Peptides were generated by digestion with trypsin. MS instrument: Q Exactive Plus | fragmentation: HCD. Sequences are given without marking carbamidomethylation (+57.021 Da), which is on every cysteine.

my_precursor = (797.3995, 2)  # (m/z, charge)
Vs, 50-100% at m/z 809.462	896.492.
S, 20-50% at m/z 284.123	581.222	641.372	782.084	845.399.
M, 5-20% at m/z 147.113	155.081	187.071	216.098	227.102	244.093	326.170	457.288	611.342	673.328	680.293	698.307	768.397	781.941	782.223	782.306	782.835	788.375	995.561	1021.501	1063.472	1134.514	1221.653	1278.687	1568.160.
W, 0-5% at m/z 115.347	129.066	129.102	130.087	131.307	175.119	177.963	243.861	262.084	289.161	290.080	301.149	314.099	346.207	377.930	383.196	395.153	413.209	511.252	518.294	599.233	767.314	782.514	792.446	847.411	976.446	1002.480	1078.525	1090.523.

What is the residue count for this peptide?
Length: 16 residues.

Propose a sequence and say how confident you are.
1. EGEGPEVSPAPSPGRK	firm, 99%

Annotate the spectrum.
y1-H2O at 129.102; y1-NH3 at 130.087; y1 at 147.113; internal GP at 155.081; b2 at 187.071; internal PE at 227.102; internal GEG at 244.093; internal EGP at 284.123; internal PEV at 326.170; y4 at 457.288; b6-H2O at 581.222; b6 at 599.233; y12++ at 611.342; y6 at 641.372; b7-H2O at 680.293; b7 at 698.307; b8-H2O at 767.314; y8-NH3 at 792.446; y8 at 809.462; y9 at 896.492; y10 at 995.561; y12 at 1221.653; y13 at 1278.687

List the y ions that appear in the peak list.
y1, y4, y6, y8, y9, y10, y12 and y13.

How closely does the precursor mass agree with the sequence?
Theoretical m/z 797.3970; mass error +3.1 ppm.

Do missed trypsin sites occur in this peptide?
It contains 1, located after R15.

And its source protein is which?
G protein-regulated inducer of neurite outgrowth 3 (Gprin3, Q8BWS5), residues 561 to 576.